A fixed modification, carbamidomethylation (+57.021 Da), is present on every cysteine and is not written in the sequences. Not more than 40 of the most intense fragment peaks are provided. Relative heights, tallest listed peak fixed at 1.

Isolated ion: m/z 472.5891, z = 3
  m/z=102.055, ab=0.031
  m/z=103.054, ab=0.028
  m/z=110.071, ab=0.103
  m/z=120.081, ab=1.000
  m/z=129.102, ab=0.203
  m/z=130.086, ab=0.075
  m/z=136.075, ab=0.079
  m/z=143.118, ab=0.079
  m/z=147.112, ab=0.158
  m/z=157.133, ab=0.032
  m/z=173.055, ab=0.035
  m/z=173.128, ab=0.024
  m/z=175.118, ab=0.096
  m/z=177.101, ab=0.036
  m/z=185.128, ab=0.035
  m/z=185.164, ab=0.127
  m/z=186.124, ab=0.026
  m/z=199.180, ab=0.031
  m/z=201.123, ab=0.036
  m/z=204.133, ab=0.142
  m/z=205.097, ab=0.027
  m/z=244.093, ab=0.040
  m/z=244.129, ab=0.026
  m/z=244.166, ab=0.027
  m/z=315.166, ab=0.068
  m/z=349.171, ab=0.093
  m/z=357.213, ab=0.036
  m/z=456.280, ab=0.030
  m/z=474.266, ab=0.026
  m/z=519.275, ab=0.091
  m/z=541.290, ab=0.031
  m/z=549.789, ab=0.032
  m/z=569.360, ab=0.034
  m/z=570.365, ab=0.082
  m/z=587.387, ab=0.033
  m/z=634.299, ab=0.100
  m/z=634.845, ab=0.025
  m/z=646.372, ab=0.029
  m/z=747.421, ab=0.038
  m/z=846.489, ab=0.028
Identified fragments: 147.112 (y1 +K) | 204.133 (y2 +G) | 646.372 (y6) | 747.421 (y7 +T) | 846.489 (y8 +V) | 549.789 (y10²⁺ +N(deam)H) | 634.845 (y12²⁺ +GL) | 205.097 (b2 +FG) | 129.102 (y1-H2O) | 130.086 (y1-NH3) | 186.124 (y2-H2O) | 315.166 (y3-H2O) | 177.101 (a2) | 173.128 (int(VT-CO)) | 201.123 (int(VT)) | 102.055 (imm. E) | 110.071 (imm. H) | 120.081 (imm. F)
Proposed peptide: FGLN(deam)HVTSLIEGK
Match probability: 95%
Monoisotopic mass: 1414.7456 Da
Mass error: -0.1 ppm
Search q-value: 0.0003
Protein match: 60S ribosomal protein L7a (TRIADDRAFT_37190, B3RP05)
Neutral mass: 1414.745 Da
Order not shown by the fragments: N4-H5, S8-E11

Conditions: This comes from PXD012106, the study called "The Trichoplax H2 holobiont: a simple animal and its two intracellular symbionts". Taxonomy: Trichoplax sp. H2. Sample conditions: material: whole animals. The proteins underwent trypsin digestion. Instrument used: Q Exactive. Fragmentation used: HCD.